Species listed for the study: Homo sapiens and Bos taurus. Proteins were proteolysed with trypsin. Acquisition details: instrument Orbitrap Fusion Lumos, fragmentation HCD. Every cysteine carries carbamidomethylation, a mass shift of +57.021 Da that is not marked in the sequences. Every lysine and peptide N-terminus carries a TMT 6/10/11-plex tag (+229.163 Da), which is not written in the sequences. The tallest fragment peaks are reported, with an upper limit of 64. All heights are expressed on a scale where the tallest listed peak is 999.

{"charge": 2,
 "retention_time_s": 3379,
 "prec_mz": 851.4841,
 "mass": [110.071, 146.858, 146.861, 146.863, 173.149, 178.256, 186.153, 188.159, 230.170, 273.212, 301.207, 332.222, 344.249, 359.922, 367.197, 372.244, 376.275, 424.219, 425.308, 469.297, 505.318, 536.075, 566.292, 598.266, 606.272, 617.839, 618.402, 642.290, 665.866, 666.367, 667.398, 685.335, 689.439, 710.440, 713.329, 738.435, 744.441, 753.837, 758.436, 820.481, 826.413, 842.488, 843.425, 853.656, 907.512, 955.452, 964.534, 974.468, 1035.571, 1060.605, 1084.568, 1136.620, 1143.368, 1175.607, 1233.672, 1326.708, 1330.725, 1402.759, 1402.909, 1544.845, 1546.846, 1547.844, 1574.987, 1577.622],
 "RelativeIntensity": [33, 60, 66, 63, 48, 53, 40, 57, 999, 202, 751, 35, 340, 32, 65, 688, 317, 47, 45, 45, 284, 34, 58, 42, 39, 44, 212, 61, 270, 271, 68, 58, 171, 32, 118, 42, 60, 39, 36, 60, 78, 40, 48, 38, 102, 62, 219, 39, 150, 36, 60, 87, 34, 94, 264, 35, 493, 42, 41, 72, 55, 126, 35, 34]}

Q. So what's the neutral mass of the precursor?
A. 1700.954 Da, the result of (m/z minus 1.00728) times 2.

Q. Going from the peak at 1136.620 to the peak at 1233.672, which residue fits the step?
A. Subtraction gives 97.052, which matches the residue mass of proline (P) (97.053).

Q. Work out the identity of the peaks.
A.
ion	m/z
whole tag	230.170
a1	273.212
b1	301.207
a2	344.249
internal-APPT	367.197
b2	372.244
y1	376.275
internal-PPTAG	424.219
b3	469.297
y2	505.318
y3	618.402
y11++	665.866
y11++ isotope	666.367
b5	667.398
y4	689.439
a6	710.440
b6	738.435
y5	820.481
y6	907.512
y7	964.534
y8	1035.571
b10	1084.568
y9	1136.620
y10	1233.672
y11	1330.725

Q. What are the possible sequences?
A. AAPPTAGSMAIEK
Chance of being right: 99%

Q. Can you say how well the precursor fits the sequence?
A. Taking 851.4841 as the calculated m/z, the error equals 0.0 ppm.

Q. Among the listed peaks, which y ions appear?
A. y1, y2, y3, y4, y5, y6, y7, y8, y9, y10 and y11.